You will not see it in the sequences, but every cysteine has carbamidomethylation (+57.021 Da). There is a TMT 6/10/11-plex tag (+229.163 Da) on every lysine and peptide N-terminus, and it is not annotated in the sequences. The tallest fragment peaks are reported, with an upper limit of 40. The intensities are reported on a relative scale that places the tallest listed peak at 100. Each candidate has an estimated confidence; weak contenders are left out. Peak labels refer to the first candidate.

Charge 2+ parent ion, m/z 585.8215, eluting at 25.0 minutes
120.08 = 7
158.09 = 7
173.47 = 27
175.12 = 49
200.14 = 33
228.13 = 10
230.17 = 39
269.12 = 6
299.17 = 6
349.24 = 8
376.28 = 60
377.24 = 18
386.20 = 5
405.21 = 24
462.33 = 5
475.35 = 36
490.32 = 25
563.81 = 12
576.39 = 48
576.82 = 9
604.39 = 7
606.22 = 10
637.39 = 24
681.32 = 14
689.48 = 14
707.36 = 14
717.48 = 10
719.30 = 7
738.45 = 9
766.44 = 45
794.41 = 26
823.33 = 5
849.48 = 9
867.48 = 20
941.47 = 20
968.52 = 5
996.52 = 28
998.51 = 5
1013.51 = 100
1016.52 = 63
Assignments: imm(F) = 120.08 | y1-NH3 = 158.09 | y1 = 175.12 | tag ion = 230.17 | a1 = 349.24 | b1 = 377.24 | y3 = 405.21 | a2 = 462.33 | b2 = 490.32 | precursor-H2O 2+ = 576.82 | b3 = 637.39 | y5 = 681.32 | b4 = 766.44 | y6 = 794.41 | b5-H2O = 849.48 | b5 = 867.48 | b6 = 996.52
Best candidate: FIFETER
How sure: 0.99
Elemental formula: C52[13C]4H84N11[15N]O15
Mass error: +0.1 ppm
Share of listed intensity explained: 41%
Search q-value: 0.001
Species: Chlamydomonas reinhardtii

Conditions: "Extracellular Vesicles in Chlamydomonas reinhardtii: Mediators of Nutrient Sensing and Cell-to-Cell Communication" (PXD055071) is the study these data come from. Material from Chlamydomonas reinhardtii was analysed. Conditions of this sample: material: extracellular vesicles from culture medium. The digestion used trypsin. Spectra were recorded on Orbitrap Fusion using HCD fragmentation.